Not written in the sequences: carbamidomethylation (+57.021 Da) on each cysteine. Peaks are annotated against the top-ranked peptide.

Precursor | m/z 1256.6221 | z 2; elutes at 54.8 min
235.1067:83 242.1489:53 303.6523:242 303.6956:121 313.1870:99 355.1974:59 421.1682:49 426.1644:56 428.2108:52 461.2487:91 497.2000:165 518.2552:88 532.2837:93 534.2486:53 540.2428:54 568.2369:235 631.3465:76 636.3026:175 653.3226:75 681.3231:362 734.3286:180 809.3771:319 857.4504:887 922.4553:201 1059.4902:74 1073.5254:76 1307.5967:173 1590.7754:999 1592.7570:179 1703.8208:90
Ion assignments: 461.2487 y4 | 532.2837 y5 | 631.3465 y6 | 857.4504 y8 | 1073.5254 y10 | 1590.7754 y15 | 235.1067 b2 | 497.2000 b4 | 568.2369 b5 | 681.3231 b6 | 809.3771 b7 | 922.4553 b8 | 540.2428 a5 | 653.3226 a6 | 242.1489 int LQ | 313.1870 int ALQ | 355.1974 int PSVA | 426.1644 int YFD | 428.2108 int DALQ | 518.2552 int PSVAY
Assignment: AYFDALQIPSVAYTDPEVAWAGK
Confidence: high
Modified residues: none; Molecular formula: C118H170N26O35; Calculated monoisotopic mass: 2511.2322 Da; Error: -1.0 ppm; Matched intensity: 76%; Bond coverage: 11 of 22; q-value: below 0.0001; Precursor neutral mass: 2511.230 Da; Stretches of unproven order: A1-Y2, F3-D4, P9-Y13, T14-D15, P16-E17, W20-K23

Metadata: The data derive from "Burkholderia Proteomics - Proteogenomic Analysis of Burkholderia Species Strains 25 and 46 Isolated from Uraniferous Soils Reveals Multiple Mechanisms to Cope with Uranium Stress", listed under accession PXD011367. Sample organism: Burkholderia sp. H5.7(2011). Cell pellets lysed in SDS buffer with freeze-thaw and bead beating; SDS-PAGE lanes cut into four sections, in-gel trypsin digestion; nanoLC C18 60 min gradient, Q Exactive HF data-dependent MS/MS; three technical replicates. Proteins were proteolysed with trypsin.